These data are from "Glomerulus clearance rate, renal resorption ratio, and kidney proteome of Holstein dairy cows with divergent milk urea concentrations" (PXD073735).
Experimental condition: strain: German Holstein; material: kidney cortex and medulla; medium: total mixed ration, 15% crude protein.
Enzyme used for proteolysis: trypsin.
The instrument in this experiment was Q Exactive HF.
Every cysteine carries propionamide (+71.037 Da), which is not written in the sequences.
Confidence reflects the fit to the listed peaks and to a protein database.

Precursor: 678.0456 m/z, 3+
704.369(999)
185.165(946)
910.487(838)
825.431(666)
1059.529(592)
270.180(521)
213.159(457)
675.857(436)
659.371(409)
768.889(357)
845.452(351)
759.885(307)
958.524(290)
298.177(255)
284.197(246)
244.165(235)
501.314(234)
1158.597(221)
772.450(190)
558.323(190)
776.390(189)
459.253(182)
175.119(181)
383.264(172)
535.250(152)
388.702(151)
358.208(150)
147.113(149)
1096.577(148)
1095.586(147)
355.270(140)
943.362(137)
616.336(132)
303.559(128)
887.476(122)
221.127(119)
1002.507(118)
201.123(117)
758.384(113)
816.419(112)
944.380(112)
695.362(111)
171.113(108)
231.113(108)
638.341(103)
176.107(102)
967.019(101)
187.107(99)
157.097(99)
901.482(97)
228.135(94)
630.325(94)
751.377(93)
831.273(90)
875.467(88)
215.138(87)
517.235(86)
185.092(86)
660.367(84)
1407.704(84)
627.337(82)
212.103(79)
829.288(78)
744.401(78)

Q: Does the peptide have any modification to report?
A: Negative.

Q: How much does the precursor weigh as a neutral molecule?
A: 2031.115 Da = 3 × (m/z − 1.00728).

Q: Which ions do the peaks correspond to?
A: 175.119 y1 | 501.314 y4 | 616.336 y5 | 744.401 y6 | 845.452 y7 | 958.524 y8 | 1095.586 y9 | 627.337 y11++ | 675.857 y12++ | 704.369 y13++ | 768.889 y14++ | 825.431 y15++ | 910.487 y17++ | 967.019 y18++ | 213.159 b2 | 270.180 b3 | 383.264 b4 | 695.362 y13-H2O++ | 759.885 y14-H2O++ | 816.419 y15-H2O++ | 901.482 y17-H2O++ | 185.165 a2 | 355.270 a4 | 171.113 LG internal | 212.103 GPG internal | 215.138 LT internal | 228.135 LN internal | 284.197 LGL internal

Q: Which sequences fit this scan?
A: VLGLLEGPGTHLTQDVLNR - 0.99

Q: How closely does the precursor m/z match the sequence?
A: theoretical_mz=678.0444; error=+1.8 ppm.